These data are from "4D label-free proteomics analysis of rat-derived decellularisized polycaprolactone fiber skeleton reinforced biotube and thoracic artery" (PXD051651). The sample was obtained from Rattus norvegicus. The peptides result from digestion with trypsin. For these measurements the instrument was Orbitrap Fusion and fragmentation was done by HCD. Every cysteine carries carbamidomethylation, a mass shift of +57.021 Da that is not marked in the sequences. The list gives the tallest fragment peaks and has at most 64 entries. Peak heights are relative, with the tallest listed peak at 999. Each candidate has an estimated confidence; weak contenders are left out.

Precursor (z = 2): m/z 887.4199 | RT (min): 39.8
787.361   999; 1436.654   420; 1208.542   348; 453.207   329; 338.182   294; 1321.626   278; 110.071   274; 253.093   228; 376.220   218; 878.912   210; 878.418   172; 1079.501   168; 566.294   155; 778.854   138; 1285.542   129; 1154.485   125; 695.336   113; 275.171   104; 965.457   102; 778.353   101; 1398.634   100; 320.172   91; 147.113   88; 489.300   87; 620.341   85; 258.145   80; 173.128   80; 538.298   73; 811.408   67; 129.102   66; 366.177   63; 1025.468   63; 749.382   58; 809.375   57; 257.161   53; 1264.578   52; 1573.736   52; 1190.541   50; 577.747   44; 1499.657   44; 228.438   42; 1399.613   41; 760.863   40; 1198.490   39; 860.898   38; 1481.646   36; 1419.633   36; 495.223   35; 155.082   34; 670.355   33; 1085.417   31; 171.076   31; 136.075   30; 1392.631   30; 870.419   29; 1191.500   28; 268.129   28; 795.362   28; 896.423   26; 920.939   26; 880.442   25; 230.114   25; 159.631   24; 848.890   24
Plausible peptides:
- SIHDIENSEEMLTQK - almost certain, 99%
Modifications: none | Molecular formula: C73H120N20O29S | Calculated mass: 1772.8251 Da | Precursor error: +0.1 ppm | Intensity explained: 90% | Bond coverage: 13 of 14 | Organism: Rattus norvegicus | Measured neutral mass: 1772.825 Da
Annotated peaks: 787.361: y(13)++, 1436.654: y(12)+, 1208.542: y(10)+, 453.207: b(4)+, 338.182: b(3)+, 1321.626: y(11)+, 110.071: immonium H, 253.093: int HD, 376.220: y(3)+, 878.912: p-NH3++, 878.418: y(7)+, 1079.501: y(9)+, 566.294: b(5)+, 778.854: y(13)-NH3++, 1285.542: b(11)+, 1154.485: b(10)+, 695.336: b(6)+, 275.171: y(2)+, 965.457: y(8)+, 778.353: y(13)-H2O++, 1398.634: b(12)+, 320.172: b(3)-H2O+, 147.113: y(1)+, 489.300: y(4)+, 620.341: y(5)+, 258.145: y(2)-NH3+, 173.128: a(2)+, 538.298: a(5)+, 129.102: y(1)-H2O+, 366.177: int IHD, 1025.468: b(9)+, 749.382: y(6)+, 809.375: b(7)+, 257.161: y(2)-H2O+, 1573.736: y(13)+, 1190.541: y(10)-H2O+, 577.747: b(10)++, 1499.657: b(13)+, 1481.646: b(13)-H2O+, 1419.633: y(12)-NH3+, 1191.500: y(10)-NH3+, 896.423: b(8)+, 230.114: int TQ